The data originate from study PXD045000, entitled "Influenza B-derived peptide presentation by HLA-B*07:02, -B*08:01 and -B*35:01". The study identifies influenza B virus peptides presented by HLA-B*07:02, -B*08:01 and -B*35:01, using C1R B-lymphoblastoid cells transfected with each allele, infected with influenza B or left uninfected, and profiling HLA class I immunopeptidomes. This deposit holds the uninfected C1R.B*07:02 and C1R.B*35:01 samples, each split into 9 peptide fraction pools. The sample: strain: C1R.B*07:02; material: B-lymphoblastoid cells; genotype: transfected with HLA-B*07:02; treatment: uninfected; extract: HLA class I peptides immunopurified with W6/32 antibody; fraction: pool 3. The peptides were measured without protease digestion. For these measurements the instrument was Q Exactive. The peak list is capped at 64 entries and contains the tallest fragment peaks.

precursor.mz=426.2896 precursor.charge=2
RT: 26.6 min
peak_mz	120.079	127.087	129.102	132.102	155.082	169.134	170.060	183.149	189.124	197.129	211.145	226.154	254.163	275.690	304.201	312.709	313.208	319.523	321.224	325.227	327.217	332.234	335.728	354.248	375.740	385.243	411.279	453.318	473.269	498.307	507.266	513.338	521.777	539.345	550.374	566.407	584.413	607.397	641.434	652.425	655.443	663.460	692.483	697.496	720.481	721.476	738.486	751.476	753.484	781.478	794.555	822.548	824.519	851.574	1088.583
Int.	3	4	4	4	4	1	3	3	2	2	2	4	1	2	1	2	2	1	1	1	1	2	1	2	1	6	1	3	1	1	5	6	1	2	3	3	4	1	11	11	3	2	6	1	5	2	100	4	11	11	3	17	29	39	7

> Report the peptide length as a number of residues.
8 residues in total.

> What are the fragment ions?
y(1)	132.102
y(2)	189.124
y(4)	385.243
y(5)	513.338
y(6)	641.434
y(6)²⁺	321.224
y(7)	738.486
b(2)	211.145
b(6)	663.460
b(6)²⁺	332.234
b(7)	720.481
y(6)-NH3²⁺	312.709
a(2)	183.149
a(7)	692.483
prec	851.574
int(PV-CO)	169.134
int(PV)	197.129
int(PK)	226.154
int(KPV)	325.227
int(PKK)	354.248
int(KKPV)	453.318
int(PKKPV)	550.374
int(PKKPVG)	607.397

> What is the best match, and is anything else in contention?
1) LPKKPVGL, very strong

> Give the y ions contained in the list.
y1, y2, y4, y5, y6 and y7.

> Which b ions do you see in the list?
b2, b6 and b7.

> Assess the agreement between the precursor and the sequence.
That is an error of +0.7 ppm, since the calculated m/z is 426.2893.

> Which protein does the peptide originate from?
Cryptochrome-2 (CRY2, Q49AN0), residues 181 to 188.